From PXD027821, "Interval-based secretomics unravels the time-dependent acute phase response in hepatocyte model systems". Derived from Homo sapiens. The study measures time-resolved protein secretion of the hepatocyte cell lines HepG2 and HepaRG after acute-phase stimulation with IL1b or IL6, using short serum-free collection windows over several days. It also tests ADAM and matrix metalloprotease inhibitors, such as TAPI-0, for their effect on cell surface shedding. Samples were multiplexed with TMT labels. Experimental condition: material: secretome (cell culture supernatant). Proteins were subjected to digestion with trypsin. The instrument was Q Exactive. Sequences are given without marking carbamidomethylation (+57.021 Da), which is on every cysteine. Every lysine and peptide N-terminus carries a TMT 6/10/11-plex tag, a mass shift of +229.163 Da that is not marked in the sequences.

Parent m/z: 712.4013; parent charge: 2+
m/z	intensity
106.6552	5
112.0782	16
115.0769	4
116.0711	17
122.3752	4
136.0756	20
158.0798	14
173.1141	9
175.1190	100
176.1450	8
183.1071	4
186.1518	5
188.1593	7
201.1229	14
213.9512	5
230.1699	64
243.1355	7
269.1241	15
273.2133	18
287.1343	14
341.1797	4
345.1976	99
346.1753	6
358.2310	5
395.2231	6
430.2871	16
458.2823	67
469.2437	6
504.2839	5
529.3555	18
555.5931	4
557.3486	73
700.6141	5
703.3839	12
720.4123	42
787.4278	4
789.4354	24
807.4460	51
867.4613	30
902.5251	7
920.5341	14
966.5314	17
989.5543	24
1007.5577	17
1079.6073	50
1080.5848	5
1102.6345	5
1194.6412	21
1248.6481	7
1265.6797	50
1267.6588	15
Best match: DLVYSLSLER
How sure: 0.99
Modifications: only the fixed ones
Monoisotopic mass: 1422.7921 Da
Error: -2.9 ppm
Bonds covered: 8 of 9
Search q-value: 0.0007
Species: Homo sapiens
Neutral mass: 1422.788 Da
What each peak is: 136.0756 = imm(Y), 175.1190 = y(1), 201.1229 = SL internal, 230.1699 = cleaved tag, 243.1355 = LE internal, 287.1343 = y(2)-17, 345.1976 = b(1), 430.2871 = a(2), 458.2823 = b(2), 504.2839 = y(4), 529.3555 = a(3), 557.3486 = b(3), 720.4123 = b(4), 789.4354 = b(5)-18, 807.4460 = b(5), 867.4613 = y(7), 902.5251 = b(6)-18, 920.5341 = b(6), 966.5314 = y(8), 989.5543 = b(7)-18, 1007.5577 = b(7), 1079.6073 = y(9), 1102.6345 = b(8)-18